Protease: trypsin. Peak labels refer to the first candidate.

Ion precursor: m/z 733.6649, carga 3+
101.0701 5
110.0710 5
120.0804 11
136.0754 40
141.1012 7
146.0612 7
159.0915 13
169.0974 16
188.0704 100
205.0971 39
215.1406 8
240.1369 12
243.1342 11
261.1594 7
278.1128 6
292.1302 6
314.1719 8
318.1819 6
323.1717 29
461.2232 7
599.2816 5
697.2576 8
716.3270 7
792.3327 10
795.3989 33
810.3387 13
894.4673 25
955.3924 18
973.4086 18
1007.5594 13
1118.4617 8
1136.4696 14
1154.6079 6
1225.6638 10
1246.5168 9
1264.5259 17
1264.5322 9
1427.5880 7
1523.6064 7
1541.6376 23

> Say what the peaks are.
[(136.0754, "immonium Y"), (205.0971, "y1"), (1541.6376, "b11"), (955.3924, "b7-H2O"), (973.4086, "b7"), (1264.5259, "b9"), (169.0974, "int. PA"), (1136.4696, "b8"), (159.0915, "immonium W"), (810.3387, "b6"), (792.3327, "b6-H2O"), (1246.5168, "b9-H2O"), (1118.4617, "b8-H2O"), (215.1406, "int. TI"), (697.2576, "b5"), (141.1012, "int. PA-CO"), (1427.5880, "b10"), (292.1302, "int. YQ"), (278.1128, "int. YN"), (318.1819, "y2"), (101.0701, "immonium Q"), (110.0710, "immonium H")]

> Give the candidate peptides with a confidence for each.
EEDWHLYYQYNPAATIW
Est. probability: 99%
Next best: none in contention

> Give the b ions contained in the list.
b5, b6, b7, b8, b9, b10 and b11.

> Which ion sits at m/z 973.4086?
m/z 973.4086 is due to b7, that is, the first 7 residues (EEDWHLY), charge 1+.

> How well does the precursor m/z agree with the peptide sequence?
The calculated value is m/z 733.6654, and the resulting error is -0.7 ppm.